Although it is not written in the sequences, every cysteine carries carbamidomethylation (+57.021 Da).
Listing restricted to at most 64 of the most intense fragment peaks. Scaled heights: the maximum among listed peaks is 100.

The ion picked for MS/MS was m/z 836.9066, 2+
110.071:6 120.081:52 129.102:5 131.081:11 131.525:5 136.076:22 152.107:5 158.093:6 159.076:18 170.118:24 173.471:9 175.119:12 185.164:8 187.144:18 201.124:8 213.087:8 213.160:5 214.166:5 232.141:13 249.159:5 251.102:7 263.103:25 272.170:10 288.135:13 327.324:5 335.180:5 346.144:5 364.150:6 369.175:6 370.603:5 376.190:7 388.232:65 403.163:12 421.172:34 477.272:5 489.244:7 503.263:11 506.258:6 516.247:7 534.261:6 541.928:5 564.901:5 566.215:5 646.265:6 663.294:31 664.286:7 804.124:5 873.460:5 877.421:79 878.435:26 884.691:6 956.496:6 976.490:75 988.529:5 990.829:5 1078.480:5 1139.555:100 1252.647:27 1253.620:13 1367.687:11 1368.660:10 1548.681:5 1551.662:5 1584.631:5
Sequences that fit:
#1 GTFDIYVK[hydroxyisobutyryl]CDGVGR (90%)
Modified residues: hydroxyisobutyrylation on K8; Monoisotopic mass: 1671.7927 Da; Mass error: +3.6 ppm; Share of listed intensity explained: 69%; Bond coverage: 11 of 13; Source protein: cAMP-dependent protein kinase type II-beta regulatory subunit (Prkar2b, P31324); Location: 195-208; Taxon: Mus musculus
Annotation:
110.071 6 none
120.081 52 F immonium
129.102 5 none
131.081 11 a2
131.525 5 none
136.076 22 Y immonium
152.107 5 none
158.093 6 y1-NH3
159.076 18 b2
170.118 24 none
173.471 9 none
175.119 12 y1
185.164 8 none
187.144 18 none
201.124 8 none
213.087 8 none
213.160 5 none
214.166 5 none
232.141 13 y2
249.159 5 none
251.102 7 none
263.103 25 int FD
272.170 10 none
288.135 13 b3-H2O
327.324 5 none
335.180 5 none
346.144 5 none
364.150 6 int TFD
369.175 6 none
370.603 5 none
376.190 7 int FDI
388.232 65 y4
403.163 12 b4-H2O
421.172 34 b4
477.272 5 int YVK[hydroxyisobutyryl]
489.244 7 none
503.263 11 y5
506.258 6 none
516.247 7 b5-H2O
534.261 6 b5
541.928 5 none
564.901 5 none
566.215 5 none
646.265 6 y6-NH3
663.294 31 y6
664.286 7 none
804.124 5 none
873.460 5 none
877.421 79 y7
878.435 26 none
884.691 6 none
956.496 6 none
976.490 75 y8
988.529 5 none
990.829 5 none
1078.480 5 none
1139.555 100 y9
1252.647 27 y10
1253.620 13 none
1367.687 11 y11
1368.660 10 none
1548.681 5 none
1551.662 5 none
1584.631 5 none

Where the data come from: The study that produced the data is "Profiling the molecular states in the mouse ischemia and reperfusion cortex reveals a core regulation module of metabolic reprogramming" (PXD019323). The origin of the sample is Mus musculus. The study examines how lactate accumulating during the ischemia stage of ischemic stroke affects brain injury through protein lysine lactylation. Label-free proteome and lactylproteome profiling compared mouse ischemic cortex from sham mice, mice after 6 h ischemia, and mice after 1.5 h ischemia plus 24 h reperfusion, with three replicates per group. Digestion: trypsin. MS instrument: Q Exactive Plus | fragmentation: HCD.